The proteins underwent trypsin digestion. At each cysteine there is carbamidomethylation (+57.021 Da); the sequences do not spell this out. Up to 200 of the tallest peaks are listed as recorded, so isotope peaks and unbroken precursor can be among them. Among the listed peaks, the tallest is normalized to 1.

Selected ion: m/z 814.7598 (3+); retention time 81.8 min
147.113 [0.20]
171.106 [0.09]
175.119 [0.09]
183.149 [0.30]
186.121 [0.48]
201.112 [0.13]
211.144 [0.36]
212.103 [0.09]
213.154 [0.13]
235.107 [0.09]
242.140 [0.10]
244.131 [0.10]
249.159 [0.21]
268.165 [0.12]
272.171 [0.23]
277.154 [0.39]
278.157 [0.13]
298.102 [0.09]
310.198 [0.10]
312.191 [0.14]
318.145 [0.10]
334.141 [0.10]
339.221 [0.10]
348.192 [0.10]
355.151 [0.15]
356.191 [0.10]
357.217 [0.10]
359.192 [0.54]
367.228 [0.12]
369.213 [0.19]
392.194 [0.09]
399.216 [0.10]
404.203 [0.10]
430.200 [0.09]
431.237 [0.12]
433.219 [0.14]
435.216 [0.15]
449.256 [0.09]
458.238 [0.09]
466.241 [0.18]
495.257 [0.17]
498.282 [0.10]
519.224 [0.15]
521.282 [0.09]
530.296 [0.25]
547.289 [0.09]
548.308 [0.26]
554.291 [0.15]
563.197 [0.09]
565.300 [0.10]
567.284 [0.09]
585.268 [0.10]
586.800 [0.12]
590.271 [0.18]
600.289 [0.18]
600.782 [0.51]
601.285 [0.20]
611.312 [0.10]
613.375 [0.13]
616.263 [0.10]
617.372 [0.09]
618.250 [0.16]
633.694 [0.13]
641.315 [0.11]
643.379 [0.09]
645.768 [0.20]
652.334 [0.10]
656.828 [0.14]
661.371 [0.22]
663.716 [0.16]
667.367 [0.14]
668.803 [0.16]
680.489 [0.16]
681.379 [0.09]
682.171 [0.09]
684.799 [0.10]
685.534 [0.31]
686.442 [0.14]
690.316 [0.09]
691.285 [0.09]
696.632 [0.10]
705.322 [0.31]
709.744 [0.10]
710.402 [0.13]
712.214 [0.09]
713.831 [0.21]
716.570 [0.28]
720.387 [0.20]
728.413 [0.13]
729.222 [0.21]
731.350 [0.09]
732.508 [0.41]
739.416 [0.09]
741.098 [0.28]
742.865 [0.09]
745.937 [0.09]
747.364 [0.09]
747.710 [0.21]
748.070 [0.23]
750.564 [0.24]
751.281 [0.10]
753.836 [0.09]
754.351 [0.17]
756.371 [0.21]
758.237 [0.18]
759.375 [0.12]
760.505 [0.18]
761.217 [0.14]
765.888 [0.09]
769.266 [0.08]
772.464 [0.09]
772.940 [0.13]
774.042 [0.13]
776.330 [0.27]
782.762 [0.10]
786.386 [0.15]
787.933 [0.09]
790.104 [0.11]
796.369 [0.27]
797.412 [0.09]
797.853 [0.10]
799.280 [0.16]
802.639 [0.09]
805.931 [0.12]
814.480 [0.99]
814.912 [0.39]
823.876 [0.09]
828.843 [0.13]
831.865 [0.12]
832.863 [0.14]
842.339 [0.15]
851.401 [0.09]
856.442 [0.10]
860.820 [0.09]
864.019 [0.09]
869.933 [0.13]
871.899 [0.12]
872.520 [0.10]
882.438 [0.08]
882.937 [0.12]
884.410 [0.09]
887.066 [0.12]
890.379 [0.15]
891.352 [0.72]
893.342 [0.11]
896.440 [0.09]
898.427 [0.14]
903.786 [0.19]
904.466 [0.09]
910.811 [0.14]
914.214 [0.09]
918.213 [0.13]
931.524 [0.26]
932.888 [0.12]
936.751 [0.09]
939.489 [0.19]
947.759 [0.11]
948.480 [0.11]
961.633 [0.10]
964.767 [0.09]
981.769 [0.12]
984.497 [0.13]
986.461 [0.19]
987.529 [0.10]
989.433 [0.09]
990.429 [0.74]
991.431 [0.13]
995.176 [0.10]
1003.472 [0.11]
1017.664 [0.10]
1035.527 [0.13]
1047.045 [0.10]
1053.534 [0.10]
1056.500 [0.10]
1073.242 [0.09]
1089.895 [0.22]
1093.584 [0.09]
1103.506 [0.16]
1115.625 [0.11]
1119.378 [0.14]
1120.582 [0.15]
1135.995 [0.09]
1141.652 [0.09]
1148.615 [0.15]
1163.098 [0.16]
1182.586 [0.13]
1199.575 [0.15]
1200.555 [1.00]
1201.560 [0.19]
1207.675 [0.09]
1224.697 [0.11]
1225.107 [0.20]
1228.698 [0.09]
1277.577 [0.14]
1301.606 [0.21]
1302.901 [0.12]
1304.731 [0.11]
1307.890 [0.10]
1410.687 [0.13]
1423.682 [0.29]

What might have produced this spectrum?
YLATVIVNGPLTPLVN(deam)ADACPDK
Confidence in the match: 0.99

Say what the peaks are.
y_1 at 147.11 | y_2-H2O at 244.13 | a_2 at 249.16 | int(GPL) at 268.17 | b_2 at 277.15 | b_2 M+1 at 278.16 | int(PLT) at 312.19 | b_3 at 348.19 | y_3 at 359.19 | int(GPLT) at 369.21 | y_4 at 519.22 | b_5-H2O at 530.30 | b_5 at 548.31 | y_11²⁺ at 600.78 | y_11²⁺ M+1 at 601.29 | b_6-H2O at 643.38 | y_14-H2O²⁺ at 747.36 | y_14²⁺ at 756.37 | y_7 at 776.33 | y_17-H2O²⁺ at 882.44 | y_17-NH3²⁺ at 882.94 | y_8 at 891.35 | b_9 at 931.52 | y_9 at 990.43 | y_9 M+1 at 991.43 | y_10 at 1103.51 | b_11 at 1141.65 | y_11 at 1200.56 | y_11 M+1 at 1201.56 | b_12-H2O at 1224.70 | y_12 at 1301.61